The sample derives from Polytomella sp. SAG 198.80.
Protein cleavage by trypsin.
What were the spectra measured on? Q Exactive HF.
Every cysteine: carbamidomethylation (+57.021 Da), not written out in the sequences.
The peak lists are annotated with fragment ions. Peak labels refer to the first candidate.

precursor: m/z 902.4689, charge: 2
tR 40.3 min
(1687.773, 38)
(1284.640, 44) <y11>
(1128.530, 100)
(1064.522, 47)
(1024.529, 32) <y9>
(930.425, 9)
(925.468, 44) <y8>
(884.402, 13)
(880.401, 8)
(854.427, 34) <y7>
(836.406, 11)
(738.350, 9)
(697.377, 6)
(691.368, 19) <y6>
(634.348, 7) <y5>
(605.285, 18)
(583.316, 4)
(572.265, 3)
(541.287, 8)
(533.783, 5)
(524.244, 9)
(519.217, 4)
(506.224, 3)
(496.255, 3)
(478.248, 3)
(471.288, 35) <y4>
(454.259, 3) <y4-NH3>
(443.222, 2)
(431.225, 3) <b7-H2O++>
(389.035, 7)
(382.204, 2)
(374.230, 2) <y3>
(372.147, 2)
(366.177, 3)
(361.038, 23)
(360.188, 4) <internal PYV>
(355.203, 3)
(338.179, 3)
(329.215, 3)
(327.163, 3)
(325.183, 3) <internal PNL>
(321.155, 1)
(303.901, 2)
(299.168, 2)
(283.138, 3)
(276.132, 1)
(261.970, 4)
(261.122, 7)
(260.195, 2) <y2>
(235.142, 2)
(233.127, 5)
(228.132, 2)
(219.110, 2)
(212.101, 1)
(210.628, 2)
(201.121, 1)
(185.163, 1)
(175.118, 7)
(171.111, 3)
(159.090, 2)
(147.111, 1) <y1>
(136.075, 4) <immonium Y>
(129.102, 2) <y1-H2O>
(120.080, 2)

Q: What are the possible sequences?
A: KYVEPYVAYGYPNLK
How sure: 0.99